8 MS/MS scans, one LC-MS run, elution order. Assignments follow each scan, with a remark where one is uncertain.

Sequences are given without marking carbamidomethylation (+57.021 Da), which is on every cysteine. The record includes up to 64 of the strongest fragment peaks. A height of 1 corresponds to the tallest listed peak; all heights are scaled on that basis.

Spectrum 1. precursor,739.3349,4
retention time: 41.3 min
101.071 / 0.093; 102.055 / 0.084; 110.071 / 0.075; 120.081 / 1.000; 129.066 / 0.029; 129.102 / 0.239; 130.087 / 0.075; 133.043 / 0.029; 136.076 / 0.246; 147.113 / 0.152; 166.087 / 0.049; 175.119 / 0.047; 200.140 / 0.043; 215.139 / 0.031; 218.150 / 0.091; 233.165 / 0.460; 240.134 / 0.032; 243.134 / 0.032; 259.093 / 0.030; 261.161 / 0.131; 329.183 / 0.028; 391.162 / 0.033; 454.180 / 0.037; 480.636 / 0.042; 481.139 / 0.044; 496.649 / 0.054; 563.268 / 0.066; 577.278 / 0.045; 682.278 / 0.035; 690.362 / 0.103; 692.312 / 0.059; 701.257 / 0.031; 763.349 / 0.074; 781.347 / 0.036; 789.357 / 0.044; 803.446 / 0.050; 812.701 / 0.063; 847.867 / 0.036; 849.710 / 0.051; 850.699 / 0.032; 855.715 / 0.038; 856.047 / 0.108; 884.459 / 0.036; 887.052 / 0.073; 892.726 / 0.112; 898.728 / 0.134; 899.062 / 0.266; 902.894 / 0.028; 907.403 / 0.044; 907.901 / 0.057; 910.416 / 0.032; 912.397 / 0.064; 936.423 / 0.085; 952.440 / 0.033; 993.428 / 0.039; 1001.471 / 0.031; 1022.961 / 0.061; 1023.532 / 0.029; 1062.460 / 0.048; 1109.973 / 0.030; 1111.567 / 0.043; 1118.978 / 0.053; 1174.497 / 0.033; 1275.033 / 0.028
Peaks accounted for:
147.113  y1 +K
218.150  y2 +A
563.268  y5 +SEE
692.312  y6 +E
763.349  y7 +A
910.416  y8 +F
847.867  y15++
993.428  y17++ +YQ
1118.978  y19++ +NH
812.701  y21+++ +AK
855.715  y22+++ +E
898.728  y23+++ +E
936.423  y24+++ +L
261.161  b2 +FL
1022.961  b17++
129.102  y1-H2O
130.087  y1-NH3
200.140  y2-H2O
329.183  y3-H2O
902.894  y16-H2O++
1109.973  y19-H2O++
907.403  b15-H2O++
233.165  a2
215.139  internal-LE-CO
243.134  internal-LE
259.093  internal-EE
101.071  Imm-Q
102.055  Imm-E
110.071  Imm-H
120.081  Imm-F
136.076  Imm-Y
856.047  y22+++ 13C
899.062  y23+++ 13C
907.901  b15-H2O++ 13C
Matches:
  FLEEAKNHYQAEVFSVNFAESEEAK and a calcium ion in place of two protons (+37.947 Da), position not fixed by the fragments (confidence 90%)
Neutral mass: 2953.310 Da

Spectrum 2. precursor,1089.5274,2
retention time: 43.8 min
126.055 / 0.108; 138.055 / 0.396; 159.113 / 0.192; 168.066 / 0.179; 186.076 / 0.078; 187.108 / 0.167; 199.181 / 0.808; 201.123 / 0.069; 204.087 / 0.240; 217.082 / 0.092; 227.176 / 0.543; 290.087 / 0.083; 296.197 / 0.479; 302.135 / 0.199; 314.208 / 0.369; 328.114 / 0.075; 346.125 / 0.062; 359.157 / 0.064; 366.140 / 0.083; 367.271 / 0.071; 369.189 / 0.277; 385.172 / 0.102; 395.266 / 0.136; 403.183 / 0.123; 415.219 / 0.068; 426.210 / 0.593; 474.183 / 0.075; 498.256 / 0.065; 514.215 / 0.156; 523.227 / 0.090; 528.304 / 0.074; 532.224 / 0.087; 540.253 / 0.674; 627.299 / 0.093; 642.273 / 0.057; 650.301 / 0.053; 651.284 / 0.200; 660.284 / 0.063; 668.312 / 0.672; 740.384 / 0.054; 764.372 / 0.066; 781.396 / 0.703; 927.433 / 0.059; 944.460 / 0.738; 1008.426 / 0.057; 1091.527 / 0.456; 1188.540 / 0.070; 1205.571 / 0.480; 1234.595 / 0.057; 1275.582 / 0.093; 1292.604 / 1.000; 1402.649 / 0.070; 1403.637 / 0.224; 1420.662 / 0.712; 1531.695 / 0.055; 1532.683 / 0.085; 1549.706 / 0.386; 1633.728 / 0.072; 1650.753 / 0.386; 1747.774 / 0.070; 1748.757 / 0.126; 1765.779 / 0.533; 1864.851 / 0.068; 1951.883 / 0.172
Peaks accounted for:
369.189  y3 +PD[Dehydrated]R
426.210  y4 +G
540.253  y5 +N
668.312  y6 +Q
781.396  y7 +L
944.460  y8 +Y
1091.527  y9 +F
1205.571  y10 +N
1292.604  y11 +S
1420.662  y12 +Q
1549.706  y13 +E
1650.753  y14 +T
1765.779  y15 +D
1864.851  y16 +V
1951.883  y17 +S
227.176  b2 +LI
314.208  b3 +S
528.304  b5 +VD
1234.595  b11
523.227  y5-NH3
650.301  y6-H2O
651.284  y6-NH3
764.372  y7-NH3
927.433  y8-NH3
1188.540  y10-NH3
1275.582  y11-NH3
1402.649  y12-H2O
1403.637  y12-NH3
1531.695  y13-H2O
1532.683  y13-NH3
1633.728  y14-NH3
1747.774  y15-H2O
1748.757  y15-NH3
296.197  b3-H2O
395.266  b4-H2O
740.384  b7-H2O
199.181  a2
159.113  internal-SV-CO
187.108  internal-SV
201.123  internal-IS
217.082  internal-DT
302.135  internal-SVD
328.114  internal-DTE-H2O
346.125  internal-DTE
359.157  internal-TEQ
366.140  internal-NGPD[Dehydrated]
403.183  internal-SVDT
415.219  internal-ISVD
474.183  internal-DTEQ
Matches:
  LISVDTEQSNFYLQNGPD[Dehydrated]R (confidence 85%)
Backbone bonds with an ion: 15 of 18
From protein: Ceruloplasmin (Cp, Q61147)
Neutral mass: 2177.040 Da

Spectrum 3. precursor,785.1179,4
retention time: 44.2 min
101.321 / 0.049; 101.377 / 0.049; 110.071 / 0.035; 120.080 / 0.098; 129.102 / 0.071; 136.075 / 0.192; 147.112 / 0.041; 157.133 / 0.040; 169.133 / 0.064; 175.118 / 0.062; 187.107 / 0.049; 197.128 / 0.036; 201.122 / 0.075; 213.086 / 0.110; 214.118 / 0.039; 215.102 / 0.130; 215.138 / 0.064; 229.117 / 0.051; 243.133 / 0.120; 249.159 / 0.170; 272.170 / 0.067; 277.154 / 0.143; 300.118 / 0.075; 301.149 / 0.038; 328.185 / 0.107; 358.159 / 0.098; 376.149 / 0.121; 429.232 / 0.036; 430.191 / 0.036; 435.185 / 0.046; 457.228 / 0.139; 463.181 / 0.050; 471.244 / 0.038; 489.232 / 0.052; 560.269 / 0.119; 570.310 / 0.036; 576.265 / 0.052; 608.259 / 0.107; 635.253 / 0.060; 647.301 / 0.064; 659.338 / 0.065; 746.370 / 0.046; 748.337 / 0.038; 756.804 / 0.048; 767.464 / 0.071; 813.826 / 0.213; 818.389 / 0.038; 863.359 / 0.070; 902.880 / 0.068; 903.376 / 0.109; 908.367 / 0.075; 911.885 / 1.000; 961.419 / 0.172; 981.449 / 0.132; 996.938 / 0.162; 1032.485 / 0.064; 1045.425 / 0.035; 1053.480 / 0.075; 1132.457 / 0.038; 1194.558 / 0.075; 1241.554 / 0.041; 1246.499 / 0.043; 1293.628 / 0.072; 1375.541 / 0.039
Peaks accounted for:
175.118  y1 +R
635.253  y5
748.337  y6 +I
908.367  y7 +C
1045.425  y8 +H
1132.457  y9 +S
1246.499  y10 +N
1375.541  y11 +E
756.804  y12++ +H
813.826  y14++ +GG
863.359  y15++ +V
911.885  y16++ +P
608.259  y16+++
961.419  y17++ +V
996.938  y18++ +A
1053.480  y19++ +L
215.102  b2 +VD
328.185  b3 +L
457.228  b4 +E
570.310  b5 +I
1032.485  b9
902.880  y16-H2O++
903.376  y16-NH3++
187.107  a2
429.232  a4
169.133  internal-VP-CO
197.128  internal-VP
201.122  internal-IS
214.118  internal-VGG
215.138  internal-LE-CO
229.117  internal-DL
243.133  internal-LE
358.159  internal-DLE
376.149  internal-P[Oxidation]DF
463.181  internal-SP[Oxidation]DF
471.244  internal-DLEI
489.232  internal-P[Oxidation]DFL
560.269  internal-P[Oxidation]DFLA
659.338  internal-P[Oxidation]DFLAV
110.071  Imm-H
120.080  Imm-F
Matches:
  VDLEISP[Oxidation]DFLAVPVGGHENSHCICGNER (confidence 70%)
Neutral mass: 3136.442 Da

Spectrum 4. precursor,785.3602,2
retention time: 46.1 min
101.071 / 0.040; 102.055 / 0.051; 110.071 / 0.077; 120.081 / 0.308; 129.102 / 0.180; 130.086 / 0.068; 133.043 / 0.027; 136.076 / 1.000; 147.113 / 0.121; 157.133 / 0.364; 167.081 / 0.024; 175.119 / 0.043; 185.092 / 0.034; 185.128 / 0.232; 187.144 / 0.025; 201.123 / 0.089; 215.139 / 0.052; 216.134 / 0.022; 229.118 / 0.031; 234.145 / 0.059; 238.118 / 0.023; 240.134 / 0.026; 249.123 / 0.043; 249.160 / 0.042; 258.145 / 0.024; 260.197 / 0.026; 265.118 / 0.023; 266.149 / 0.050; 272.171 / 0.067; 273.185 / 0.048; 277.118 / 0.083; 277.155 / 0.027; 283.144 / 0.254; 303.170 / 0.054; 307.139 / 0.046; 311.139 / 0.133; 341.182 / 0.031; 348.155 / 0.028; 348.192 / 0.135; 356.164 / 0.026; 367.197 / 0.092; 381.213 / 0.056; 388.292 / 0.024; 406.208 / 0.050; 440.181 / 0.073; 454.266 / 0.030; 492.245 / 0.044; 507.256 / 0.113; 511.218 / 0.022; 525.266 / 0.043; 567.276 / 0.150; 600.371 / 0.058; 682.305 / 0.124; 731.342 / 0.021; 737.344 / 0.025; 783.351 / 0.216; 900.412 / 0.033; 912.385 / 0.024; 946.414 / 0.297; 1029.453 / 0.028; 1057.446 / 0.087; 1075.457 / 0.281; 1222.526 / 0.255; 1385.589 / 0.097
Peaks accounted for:
147.113  y1 +K
234.145  y2 +S
381.213  y3 +F
567.276  y5 +GT[Formyl]
682.305  y6 +D
783.351  y7 +T
946.414  y8 +Y
1075.457  y9 +E
1222.526  y10 +F
1385.589  y11 +Y
185.128  b2 +AL
348.192  b3 +Y
129.102  y1-H2O
130.086  y1-NH3
216.134  y2-H2O
492.245  y4-H2O
1057.446  y9-H2O
157.133  a2
249.123  internal-FE-CO
249.160  internal-LY-CO
265.118  internal-YT
277.118  internal-FE
277.155  internal-LY
283.144  internal-YF-CO
311.139  internal-YF
440.181  internal-YFE
102.055  Imm-E
120.081  Imm-F
136.076  Imm-Y
Matches:
  ALYFEYTDGT[Formyl]FSK (confidence 90%)
Backbone bonds with an ion: 10 of 12
From protein: Ceruloplasmin (Cp, Q61147)
Neutral mass: 1568.706 Da

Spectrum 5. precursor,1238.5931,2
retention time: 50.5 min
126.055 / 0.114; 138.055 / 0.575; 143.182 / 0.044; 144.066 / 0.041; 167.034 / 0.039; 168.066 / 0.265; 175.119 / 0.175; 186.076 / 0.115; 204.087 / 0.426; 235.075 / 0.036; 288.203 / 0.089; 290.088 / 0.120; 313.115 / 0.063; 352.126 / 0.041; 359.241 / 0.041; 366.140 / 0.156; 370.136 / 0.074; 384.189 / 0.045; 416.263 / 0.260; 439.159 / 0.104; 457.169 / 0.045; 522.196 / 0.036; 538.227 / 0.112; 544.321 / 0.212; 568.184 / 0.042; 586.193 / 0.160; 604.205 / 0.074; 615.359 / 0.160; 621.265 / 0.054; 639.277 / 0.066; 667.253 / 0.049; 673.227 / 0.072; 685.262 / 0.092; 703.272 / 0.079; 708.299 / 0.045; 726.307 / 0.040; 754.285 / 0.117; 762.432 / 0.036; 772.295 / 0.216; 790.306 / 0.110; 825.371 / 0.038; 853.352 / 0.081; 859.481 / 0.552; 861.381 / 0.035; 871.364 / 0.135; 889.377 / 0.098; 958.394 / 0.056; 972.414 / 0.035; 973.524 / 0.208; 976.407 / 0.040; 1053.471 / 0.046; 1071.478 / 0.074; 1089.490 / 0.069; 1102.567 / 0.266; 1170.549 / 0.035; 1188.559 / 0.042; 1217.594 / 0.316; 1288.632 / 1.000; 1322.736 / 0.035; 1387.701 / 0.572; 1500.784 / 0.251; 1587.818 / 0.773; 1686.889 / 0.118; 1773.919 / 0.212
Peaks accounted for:
175.119  y1 +R
288.203  y2 +L
359.241  y3 +A
416.263  y4 +G
544.321  y5 +Q
615.359  y6 +A
762.432  y7 +F
859.481  y8 +P
973.524  y9 +N
1102.567  y10 +E
1217.594  y11 +D
1288.632  y12 +A
1387.701  y13 +V
1500.784  y14 +L
1587.818  y15 +S
1686.889  y16 +V
1773.919  y17 +S
703.272  b8
790.306  b9 +S
889.377  b10 +V
976.407  b11 +S
1089.490  b12 +L
1188.559  b13 +V
538.227  b7-H2O
639.277  b8-CH4SO
685.262  b8-H2O
726.307  b9-CH4SO
772.295  b9-H2O
825.371  b10-CH4SO
871.364  b10-H2O
958.394  b11-H2O
1071.478  b12-H2O
1170.549  b13-H2O
861.381  a10
235.075  internal-SM[Oxidation]
313.115  internal-SN[Ammonia-loss]GA
Matches:
  VSN[Ammonia-loss]GAGSM[Oxidation]SVSLVADENPFAQGALR (confidence 70%)
Neutral mass: 2475.172 Da

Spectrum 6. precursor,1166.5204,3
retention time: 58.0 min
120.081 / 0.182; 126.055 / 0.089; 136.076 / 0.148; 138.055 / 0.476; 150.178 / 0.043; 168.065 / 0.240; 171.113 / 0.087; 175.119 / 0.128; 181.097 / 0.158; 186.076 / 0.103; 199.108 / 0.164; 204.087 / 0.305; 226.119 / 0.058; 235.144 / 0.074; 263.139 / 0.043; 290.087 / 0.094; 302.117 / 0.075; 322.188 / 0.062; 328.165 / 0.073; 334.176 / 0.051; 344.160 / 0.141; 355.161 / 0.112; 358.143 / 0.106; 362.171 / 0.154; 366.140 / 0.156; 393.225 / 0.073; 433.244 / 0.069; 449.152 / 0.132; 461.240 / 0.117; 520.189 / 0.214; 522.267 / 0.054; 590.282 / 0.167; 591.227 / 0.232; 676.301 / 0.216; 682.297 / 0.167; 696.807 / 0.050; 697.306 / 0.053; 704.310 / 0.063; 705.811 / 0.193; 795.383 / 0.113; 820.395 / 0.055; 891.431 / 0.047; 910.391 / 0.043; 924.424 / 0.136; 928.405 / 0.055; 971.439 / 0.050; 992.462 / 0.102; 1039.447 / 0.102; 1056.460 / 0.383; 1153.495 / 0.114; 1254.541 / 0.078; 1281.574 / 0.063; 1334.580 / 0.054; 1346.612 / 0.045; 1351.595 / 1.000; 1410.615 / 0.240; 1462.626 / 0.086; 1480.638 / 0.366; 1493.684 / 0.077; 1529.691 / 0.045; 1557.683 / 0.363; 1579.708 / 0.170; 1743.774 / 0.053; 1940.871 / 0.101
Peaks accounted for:
175.119  y1 +R
322.188  y2 +F
393.225  y3 +A
522.267  y4 +E
682.297  y5 +C
795.383  y6 +I
924.424  y7 +E
1039.447  y8 +D
1254.541  y10 +TN
1351.595  y11 +P
676.301  y11++
1480.638  y12 +E
1579.708  y13 +V
1940.871  y16 +PTY
302.117  b2 +[Formyl]-LC
449.152  b3 +M[Oxidation]
520.189  b4 +A
591.227  b5 +A
704.310  b6 +L
928.405  b8 +SH
1056.460  b9 +Q
1281.574  b11 +PQ
1410.615  b12 +E
705.811  b12++
1557.683  b13 +F
1334.580  y11-NH3
1462.626  y12-H2O
910.391  b8-H2O
992.462  b9-CH4SO
1346.612  b12-CH4SO
696.807  b12-H2O++
1493.684  b13-CH4SO
1529.691  a13
171.113  internal-PT-CO
181.097  internal-PT-H2O
199.108  internal-PT
226.119  internal-QP
235.144  internal-YV-CO
263.139  internal-YV
344.160  internal-PTY-H2O
355.161  internal-PQE
362.171  internal-PTY
461.240  internal-PTYV
590.282  internal-PTYVE
120.081  Imm-F
136.076  Imm-Y
697.306  b12-H2O++ 13C
Matches:
  [Formyl]-LCM[Oxidation]AALSHQPQEFPTYVEPTNDEICEAFR (confidence 85%)
Backbone bonds with an ion: 22 of 28
From protein: Vitamin D-binding protein (Gc, P21614)
Neutral mass: 3496.539 Da

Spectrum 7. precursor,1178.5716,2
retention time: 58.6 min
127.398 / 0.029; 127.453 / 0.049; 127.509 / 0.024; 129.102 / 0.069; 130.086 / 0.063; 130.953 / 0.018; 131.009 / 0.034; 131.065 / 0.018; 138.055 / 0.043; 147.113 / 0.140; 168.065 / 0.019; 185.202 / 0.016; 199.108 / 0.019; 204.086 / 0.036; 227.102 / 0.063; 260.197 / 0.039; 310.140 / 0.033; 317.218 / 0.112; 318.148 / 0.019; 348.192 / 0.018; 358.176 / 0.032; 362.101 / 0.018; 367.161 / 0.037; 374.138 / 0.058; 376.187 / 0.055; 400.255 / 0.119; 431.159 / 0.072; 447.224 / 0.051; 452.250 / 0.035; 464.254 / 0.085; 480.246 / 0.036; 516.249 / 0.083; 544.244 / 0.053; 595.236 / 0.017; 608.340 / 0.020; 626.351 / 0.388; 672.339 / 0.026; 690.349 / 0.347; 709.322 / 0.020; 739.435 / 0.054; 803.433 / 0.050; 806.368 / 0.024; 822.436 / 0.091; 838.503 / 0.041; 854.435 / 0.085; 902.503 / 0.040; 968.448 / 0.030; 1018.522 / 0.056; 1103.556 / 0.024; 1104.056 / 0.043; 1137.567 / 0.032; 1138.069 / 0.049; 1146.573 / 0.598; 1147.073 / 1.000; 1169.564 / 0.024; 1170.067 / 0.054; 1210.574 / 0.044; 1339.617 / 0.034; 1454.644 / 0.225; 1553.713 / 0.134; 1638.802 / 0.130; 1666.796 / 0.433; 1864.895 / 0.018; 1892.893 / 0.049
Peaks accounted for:
147.113  y1 +K
260.197  y2 +I
317.218  y3 +G
464.254  y4 +M[Oxidation]
690.349  y6 +PE
803.433  y7 +L
902.503  y8 +V
1146.573  y10 +ED
854.435  y14++
376.187  b3 +[Formyl]-FSI
447.224  b4 +A
968.448  b8
1210.574  b10 +LE
1339.617  b11 +E
1454.644  b12 +D
1553.713  b13 +V
1666.796  b14 +L
1892.893  b16 +PE
129.102  y1-H2O
130.086  y1-NH3
400.255  y4-CH4SO
626.351  y6-CH4SO
672.339  y6-H2O
739.435  y7-CH4SO
838.503  y8-CH4SO
822.436  y14-CH4SO++
358.176  b3-H2O
516.249  b5-H2O
348.192  a3
1638.802  a14
1864.895  a16
1169.564  precursor-H2O++
1170.067  precursor-NH3++
199.108  internal-PE-CO
227.102  internal-PE
318.148  internal-M[Oxidation]GI
374.138  internal-PEM[Oxidation]
431.159  internal-PEM[Oxidation]G
544.244  internal-PEM[Oxidation]GI
Matches:
  [Formyl]-FSIASDYRLEEDVLPEM[Oxidation]GIK (confidence 80%)
  FS[Formyl]IASDYRLEEDVLPEM[Oxidation]GIK (confidence 10%)
The doubt is over which residue is modified.
From protein: Serine (or cysteine) peptidase inhibitor, clade A, member 3K (Serpina3k, A0A0R4J0I1)
Neutral mass: 2355.129 Da

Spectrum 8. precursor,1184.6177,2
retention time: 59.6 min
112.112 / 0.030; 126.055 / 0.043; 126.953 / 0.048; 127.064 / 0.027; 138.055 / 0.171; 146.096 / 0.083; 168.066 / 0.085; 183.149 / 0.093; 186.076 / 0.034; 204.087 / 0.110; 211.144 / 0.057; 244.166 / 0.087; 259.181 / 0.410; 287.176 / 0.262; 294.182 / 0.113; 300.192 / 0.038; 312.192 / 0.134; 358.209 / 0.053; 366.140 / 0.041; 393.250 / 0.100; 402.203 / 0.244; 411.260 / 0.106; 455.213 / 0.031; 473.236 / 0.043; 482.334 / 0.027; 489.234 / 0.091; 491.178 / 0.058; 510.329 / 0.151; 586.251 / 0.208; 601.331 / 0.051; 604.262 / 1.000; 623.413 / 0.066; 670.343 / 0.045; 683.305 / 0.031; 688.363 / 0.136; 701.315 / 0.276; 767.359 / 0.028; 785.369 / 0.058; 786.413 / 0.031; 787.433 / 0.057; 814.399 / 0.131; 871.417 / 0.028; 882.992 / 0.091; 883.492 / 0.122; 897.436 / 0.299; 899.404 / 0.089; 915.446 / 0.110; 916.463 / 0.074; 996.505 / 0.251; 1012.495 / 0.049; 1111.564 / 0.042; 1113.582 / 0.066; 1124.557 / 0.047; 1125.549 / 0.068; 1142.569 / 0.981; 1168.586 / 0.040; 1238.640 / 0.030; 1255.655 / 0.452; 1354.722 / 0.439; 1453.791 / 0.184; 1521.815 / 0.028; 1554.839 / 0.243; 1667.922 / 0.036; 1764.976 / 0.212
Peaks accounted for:
244.166  y2 +PK
358.209  y3 +N
473.236  y4 +D
601.331  y5 +K
688.363  y6 +S
787.433  y7 +V
1142.569  y10 +PEE
1255.655  y11 +L
1354.722  y12 +V
1453.791  y13 +V
1554.839  y14 +T
1667.922  y15 +I
1764.976  y16 +P
882.992  y16++
287.176  b2 +[Delta:H(2)C(2)]-LF
402.203  b3 +D
489.234  b4 +S
604.262  b5 +D
701.315  b6 +P
814.399  b7 +I
915.446  b8 +T
1113.582  b10 +VV
1111.564  b20++
1124.557  y10-H2O
1125.549  y10-NH3
586.251  b5-H2O
683.305  b6-H2O
897.436  b8-H2O
996.505  b9-H2O
112.112  a1
259.181  a2
183.149  internal-PI-CO
211.144  internal-PI
294.182  internal-PIT-H2O
300.192  internal-TVV
312.192  internal-PIT
411.260  internal-PITV
455.213  internal-PEEV
510.329  internal-PITVV
623.413  internal-PITVVL
670.343  internal-PEEVSK
883.492  y16++ 13C
Matches:
  [Delta:H(2)C(2)]-LFDSDPITVVLPEEVSKDNPK (confidence 90%)
Backbone bonds with an ion: 17 of 20
From protein: Clusterin (Clu, Q06890)
Neutral mass: 2367.221 Da

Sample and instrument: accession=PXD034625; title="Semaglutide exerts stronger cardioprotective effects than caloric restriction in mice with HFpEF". Species sampled: Mus musculus. Experimental condition: material: blood plasma. Peptides were produced with trypsin as the protease. Fragmentation method: HCD.